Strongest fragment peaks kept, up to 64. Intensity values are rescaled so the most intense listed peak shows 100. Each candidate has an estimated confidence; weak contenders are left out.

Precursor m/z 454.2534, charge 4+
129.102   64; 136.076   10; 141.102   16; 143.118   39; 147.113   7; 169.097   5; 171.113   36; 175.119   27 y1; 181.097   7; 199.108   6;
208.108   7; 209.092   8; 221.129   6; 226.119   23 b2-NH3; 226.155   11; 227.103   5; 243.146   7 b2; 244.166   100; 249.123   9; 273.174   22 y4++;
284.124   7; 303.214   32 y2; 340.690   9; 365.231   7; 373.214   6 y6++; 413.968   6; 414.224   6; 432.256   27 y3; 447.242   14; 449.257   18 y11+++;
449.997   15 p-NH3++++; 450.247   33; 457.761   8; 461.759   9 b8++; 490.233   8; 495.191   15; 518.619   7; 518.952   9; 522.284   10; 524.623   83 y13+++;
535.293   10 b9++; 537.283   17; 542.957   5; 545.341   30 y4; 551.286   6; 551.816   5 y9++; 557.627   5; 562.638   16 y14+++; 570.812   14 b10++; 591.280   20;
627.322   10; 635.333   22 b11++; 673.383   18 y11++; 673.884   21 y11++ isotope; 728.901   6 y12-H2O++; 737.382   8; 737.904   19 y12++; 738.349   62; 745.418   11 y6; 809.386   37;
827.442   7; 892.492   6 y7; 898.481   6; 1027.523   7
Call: KNPESRPLFAELEKR - 0.99
PTMs: none
Precursor error: -0.1 ppm
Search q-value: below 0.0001
Residues whose order the peaks leave open: S5-R6, P7-L8

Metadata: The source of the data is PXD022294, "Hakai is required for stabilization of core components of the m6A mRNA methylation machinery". The sample originates from Drosophila melanogaster. Proteolytic enzyme: trypsin. The fragmentation method was HCD, and the measurements were made on Q Exactive Plus.